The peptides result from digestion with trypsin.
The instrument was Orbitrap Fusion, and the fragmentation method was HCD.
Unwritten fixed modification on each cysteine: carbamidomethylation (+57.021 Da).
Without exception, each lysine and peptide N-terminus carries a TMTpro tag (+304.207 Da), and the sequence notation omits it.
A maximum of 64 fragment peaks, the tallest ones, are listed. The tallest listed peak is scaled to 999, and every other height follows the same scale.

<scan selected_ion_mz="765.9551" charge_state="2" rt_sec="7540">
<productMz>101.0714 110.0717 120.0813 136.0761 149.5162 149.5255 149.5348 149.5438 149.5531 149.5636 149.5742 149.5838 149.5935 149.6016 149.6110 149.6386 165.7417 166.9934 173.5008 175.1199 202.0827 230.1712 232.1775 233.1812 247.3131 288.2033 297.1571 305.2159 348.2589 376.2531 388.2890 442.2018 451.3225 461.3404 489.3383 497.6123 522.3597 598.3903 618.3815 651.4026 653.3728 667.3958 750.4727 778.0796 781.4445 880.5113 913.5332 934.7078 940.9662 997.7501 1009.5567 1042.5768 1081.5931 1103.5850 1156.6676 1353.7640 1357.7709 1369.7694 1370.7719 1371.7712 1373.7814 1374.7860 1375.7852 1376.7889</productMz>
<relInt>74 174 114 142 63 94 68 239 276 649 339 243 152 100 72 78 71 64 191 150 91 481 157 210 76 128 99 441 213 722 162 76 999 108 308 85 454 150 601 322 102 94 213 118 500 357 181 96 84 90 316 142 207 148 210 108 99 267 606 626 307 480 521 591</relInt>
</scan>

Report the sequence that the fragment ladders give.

Precursor (2+) at m/z 765.9551: neutral mass 1529.896 Da.

Beginning at water plus a proton (19.018), read the y ions from the C-terminus:
y1 451.3225: +432.3047 = K(+304.21)
y2 522.3597: +71.0372 = A
y3 651.4026: +129.0429 = E
y4 750.4727: +99.0701 = V
y5 913.5332: +163.0605 = Y
y6 1042.5768: +129.0436 = E
Taking the last y ion from MH+ leaves 488.33 = a mass that would fit A + L/I, after taking off the terminal +304.21

From a start of one proton (1.007), the b ions read from the N-terminal end:
b1 376.2531: +375.2458 = A with the terminal +304.21
b2 489.3383: +113.0852 = L/I
b3 618.3815: +129.0432 = E
b4 781.4445: +163.0630 = Y
b5 880.5113: +99.0668 = V
b6 1009.5567: +129.0454 = E
Gap between the last b ion and the whole peptide (MH+, less water): 503.34 = a mass that would fit A + K(+304.21)

The peptide ALEYVEAK is the match, with a theoretical mass of 1529.895 Da. The mass differences alone cannot distinguish L from I.

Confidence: secure
Explained peaks: 136.0761 immonium Y | 305.2159 tag ion | 348.2589 a_1 | 376.2531 b_1 | 451.3225 y_1 | 461.3404 a_2 | 489.3383 b_2 | 522.3597 y_2 | 618.3815 b_3 | 651.4026 y_3 | 750.4727 y_4 | 781.4445 b_4 | 880.5113 b_5 | 913.5332 y_5 | 1009.5567 b_6 | 1042.5768 y_6